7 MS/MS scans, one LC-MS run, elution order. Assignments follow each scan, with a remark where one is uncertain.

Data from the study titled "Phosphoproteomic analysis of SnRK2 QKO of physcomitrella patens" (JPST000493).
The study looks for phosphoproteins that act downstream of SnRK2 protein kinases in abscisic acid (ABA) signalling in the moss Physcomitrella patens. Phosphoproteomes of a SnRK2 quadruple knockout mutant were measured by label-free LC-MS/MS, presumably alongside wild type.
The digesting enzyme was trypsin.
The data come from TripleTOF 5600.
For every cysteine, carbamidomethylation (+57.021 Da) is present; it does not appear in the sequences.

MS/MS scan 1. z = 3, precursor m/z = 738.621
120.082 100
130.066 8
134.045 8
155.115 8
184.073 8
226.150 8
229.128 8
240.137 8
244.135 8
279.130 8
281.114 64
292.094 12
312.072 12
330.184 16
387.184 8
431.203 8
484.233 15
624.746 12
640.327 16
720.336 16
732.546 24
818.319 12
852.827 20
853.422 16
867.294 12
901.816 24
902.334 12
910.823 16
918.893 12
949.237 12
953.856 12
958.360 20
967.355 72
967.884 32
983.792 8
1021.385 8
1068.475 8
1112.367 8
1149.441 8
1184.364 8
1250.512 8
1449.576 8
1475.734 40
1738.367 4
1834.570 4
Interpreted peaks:
134.045	y1 +D
281.114	y2 +F
387.184	b3 +KEE
484.233	b4 +P
867.294	b14^2
910.823	b15^2 +S
967.355	b16^2 +L
240.137	b2-H2O
818.319	b14-H3PO4^2
901.816	b15-H2O^2
902.334	b15-NH3^2
958.360	b16-H2O^2
120.082	imm(F)
Putative peptide: KEEPKEES(ph)DDDM(ox)GFSLFD
How sure: 85%
Other candidates: something unlisted [15%]

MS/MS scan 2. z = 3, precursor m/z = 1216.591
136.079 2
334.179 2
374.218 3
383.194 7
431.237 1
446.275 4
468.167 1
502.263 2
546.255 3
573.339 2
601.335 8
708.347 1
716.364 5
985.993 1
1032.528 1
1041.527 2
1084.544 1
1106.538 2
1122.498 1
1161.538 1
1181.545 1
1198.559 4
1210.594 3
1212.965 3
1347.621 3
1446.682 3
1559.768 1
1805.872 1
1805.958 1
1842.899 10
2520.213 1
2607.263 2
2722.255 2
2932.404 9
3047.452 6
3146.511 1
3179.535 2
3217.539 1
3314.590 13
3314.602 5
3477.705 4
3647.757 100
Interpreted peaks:
1032.528	y9
1161.538	y10 +E
1347.621	y12 +GE
1446.682	y13 +V
1559.768	y14 +I
1842.899	y16 +PW
985.993	y17^2 +Q
2520.213	y22
2607.263	y23 +S
2722.255	y24 +D
2932.404	y26 +PL
3047.452	y27 +D
3314.590	y30 +PAV
3477.705	y31 +Y
334.179	b3 +GIY
431.237	b4 +P
502.263	b5 +A
601.335	b6 +V
716.364	b7 +D
1041.527	b10 +PLD
1805.872	b17
3146.511	b28
3217.539	b29 +A
573.339	a6
1210.594	prec-H2O^3
3647.757	prec
383.194	int(PAVD)
Putative peptide: GIYPAVDPLDSTSTM(ox)LQPWIVGEEHYETAQGVK
How sure: 99%
Other candidates: none

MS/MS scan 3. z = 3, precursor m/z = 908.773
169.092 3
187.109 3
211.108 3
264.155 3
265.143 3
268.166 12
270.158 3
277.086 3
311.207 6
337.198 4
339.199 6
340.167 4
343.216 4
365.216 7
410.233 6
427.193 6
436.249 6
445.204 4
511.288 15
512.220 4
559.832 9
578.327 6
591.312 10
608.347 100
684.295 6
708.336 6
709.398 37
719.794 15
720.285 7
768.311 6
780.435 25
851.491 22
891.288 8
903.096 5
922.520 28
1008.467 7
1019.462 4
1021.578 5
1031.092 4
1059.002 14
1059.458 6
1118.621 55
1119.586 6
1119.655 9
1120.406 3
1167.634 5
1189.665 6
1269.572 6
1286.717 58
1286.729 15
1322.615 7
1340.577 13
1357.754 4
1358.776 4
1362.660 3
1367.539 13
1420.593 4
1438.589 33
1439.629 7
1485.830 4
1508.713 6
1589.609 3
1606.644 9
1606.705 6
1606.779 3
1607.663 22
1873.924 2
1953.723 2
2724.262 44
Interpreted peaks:
608.347	y6
709.398	y7 +T
780.435	y8 +A
922.520	y10 +AA
1021.578	y11 +V
511.288	y11^2
1118.621	y12 +P
1189.665	y13 +A
1286.717	y14 +P
1357.754	y15 +A
1485.830	y16 +Q
445.204	b6
1367.539	b15
1438.589	b16 +A
1606.705	b18 +PA
340.167	b5-H2O
427.193	b6-H2O
708.336	b9-H3PO4
1269.572	b15-H3PO4
1420.593	b16-H2O
1508.713	b18-H3PO4
903.096	prec-NH3^3
268.166	int(APV)
365.216	int(PAPV)
Putative peptide: TGAGASPPS(ph)SSGTTQAPAPVAAATPPAPAR
How sure: 30%
Other candidates: TGAGASPPSSS(ph)GTTQAPAPVAAATPPAPAR [20%]; TGAGASPPSS(ph)SGTTQAPAPVAAATPPAPAR [20%]; TGAGASPPSSSGT(ph)TQAPAPVAAATPPAPAR [5%]; something unlisted [25%]

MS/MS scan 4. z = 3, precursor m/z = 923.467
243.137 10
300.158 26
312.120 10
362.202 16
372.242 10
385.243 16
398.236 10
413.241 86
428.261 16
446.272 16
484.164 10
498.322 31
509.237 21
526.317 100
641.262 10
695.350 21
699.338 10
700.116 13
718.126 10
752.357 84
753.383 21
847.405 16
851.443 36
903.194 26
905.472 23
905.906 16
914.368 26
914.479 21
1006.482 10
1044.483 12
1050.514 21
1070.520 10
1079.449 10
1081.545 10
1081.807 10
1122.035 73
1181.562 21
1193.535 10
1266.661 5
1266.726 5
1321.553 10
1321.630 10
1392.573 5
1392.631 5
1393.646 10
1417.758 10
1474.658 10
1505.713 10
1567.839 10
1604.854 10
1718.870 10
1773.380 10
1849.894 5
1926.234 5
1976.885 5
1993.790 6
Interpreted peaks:
362.202	y3 +TNK
509.237	y4 +M(ox)
695.350	y6 +SV
752.357	y7 +G
851.443	y8 +V
1050.514	y10 +QA
1181.562	y11 +M
1122.035	y21^2
300.158	b3 +GLE
413.241	b4 +L
526.317	b5 +I
1718.870	b16
385.243	a4
Putative peptide: GLELIPSENFTSLSVMQAVGSVM(ox)TNK
How sure: 90%
Other candidates: none

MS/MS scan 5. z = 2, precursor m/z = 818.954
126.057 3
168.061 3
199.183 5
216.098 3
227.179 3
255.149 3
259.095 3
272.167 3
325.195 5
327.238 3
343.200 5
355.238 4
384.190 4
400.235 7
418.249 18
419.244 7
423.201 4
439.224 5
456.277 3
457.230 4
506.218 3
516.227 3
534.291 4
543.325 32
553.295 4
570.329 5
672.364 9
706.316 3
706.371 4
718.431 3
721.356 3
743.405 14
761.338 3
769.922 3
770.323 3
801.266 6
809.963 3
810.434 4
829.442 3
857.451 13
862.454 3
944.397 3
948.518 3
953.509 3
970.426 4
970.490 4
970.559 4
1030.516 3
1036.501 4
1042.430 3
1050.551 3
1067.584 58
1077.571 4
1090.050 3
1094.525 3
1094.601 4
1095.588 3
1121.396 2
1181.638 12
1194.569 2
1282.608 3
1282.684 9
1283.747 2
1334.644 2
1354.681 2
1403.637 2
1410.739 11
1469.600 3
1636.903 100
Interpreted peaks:
543.325	y5
672.364	y6 +E
743.405	y7 +A
857.451	y8 +N
1067.584	y10 +PL
534.291	y10^2
1181.638	y11 +N
1282.684	y12 +T
1410.739	y14 +GA
227.179	b2 +LI
355.238	b4 +GA
456.277	b5 +T
570.329	b6 +N
1094.601	b11
953.509	y9-NH3
1050.551	y10-NH3
553.295	b6-NH3
948.518	b10-NH3
1077.571	b11-NH3
199.183	a2
327.238	a4
809.963	prec-H2O^2
810.434	prec-NH3^2
1636.903	prec
216.098	int(TN)
343.200	int(IGAT)
384.190	int(ATNP)
Putative peptide: LIGATNPLNAEPGTIR
How sure: 99%
Other candidates: none

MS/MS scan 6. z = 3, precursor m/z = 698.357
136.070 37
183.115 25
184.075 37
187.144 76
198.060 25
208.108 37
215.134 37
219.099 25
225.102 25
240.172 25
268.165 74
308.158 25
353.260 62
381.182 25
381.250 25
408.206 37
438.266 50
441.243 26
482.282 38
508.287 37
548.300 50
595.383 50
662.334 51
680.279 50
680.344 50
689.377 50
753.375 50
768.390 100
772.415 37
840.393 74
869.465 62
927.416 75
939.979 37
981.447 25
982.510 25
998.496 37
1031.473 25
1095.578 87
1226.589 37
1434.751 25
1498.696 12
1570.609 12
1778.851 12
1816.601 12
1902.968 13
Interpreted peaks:
508.287	y4
753.375	y6 +NM
840.393	y7 +S
927.416	y8 +S
1226.589	y11 +DLA
1498.696	y15
939.979	y19^2
595.383	b6
982.510	b11
981.447	y9-NH3
187.144	a2
268.165	int(LPG)
381.250	int(LPGL)
Putative peptide: TLPGLIGGSADLASSNMTLM(ox)K
How sure: 85%
Other candidates: something unlisted [15%]

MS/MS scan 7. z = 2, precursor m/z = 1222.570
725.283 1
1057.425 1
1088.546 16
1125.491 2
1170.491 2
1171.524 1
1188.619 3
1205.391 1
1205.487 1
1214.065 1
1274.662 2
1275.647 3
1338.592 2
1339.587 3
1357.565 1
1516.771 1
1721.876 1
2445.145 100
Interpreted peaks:
1088.546	y10
1516.771	y14
1170.491	b11
1338.592	b13-H2O
1214.065	prec-NH3^2
Putative peptide: TGYTGEDGFEISVPDESALDLTK
How sure: 60%
Other candidates: something unlisted [40%]